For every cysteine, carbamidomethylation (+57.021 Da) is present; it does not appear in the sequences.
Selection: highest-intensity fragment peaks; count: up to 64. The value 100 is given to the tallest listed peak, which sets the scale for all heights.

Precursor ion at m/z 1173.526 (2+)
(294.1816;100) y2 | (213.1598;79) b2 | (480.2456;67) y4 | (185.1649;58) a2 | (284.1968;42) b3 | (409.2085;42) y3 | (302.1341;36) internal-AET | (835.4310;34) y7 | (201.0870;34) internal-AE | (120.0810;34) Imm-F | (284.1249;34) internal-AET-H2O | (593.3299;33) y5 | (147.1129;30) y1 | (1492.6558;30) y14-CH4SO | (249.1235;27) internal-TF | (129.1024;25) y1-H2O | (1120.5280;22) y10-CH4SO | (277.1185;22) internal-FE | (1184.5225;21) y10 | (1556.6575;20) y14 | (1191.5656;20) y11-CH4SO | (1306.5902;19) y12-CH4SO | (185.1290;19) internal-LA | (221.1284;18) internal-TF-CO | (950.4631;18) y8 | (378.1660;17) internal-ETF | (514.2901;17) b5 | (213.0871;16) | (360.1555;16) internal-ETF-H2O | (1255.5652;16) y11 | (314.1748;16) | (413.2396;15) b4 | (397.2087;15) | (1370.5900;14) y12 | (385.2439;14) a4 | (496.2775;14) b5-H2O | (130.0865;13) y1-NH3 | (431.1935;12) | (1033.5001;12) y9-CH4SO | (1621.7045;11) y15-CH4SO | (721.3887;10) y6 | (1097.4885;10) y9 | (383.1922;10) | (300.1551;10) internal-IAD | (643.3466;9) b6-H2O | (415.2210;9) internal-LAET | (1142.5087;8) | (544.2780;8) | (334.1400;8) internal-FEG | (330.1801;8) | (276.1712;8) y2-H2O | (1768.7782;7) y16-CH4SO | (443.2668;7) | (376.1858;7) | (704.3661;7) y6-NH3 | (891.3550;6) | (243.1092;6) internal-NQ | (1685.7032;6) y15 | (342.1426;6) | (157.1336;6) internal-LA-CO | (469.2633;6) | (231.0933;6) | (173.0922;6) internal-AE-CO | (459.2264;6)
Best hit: VLAETFEGEDASM[+15.9949]DNQIADFK (confident)
Mods: oxidation on M13; Molecular formula: C100H152N24O39S; Calculated mass: 2345.0369 Da; Intensity explained: 89%; Backbone bonds with an ion: 18 of 20; Residues the ladder does not order: V1-L2, G8-E9

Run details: Species listed for the study: Spodoptera frugiperda and Trichoplusia ni. Conditions of this sample: strain: Sf21; material: cells; extract: tryptic peptides, high pH reversed-phase prefractionated; method: MaxQuant Andromeda peak list, HCD FTMS. The protein sample was treated with trypsin for digestion. The peak lists were processed by MaxQuant, which moves fragments of known charge to their 1+ m/z.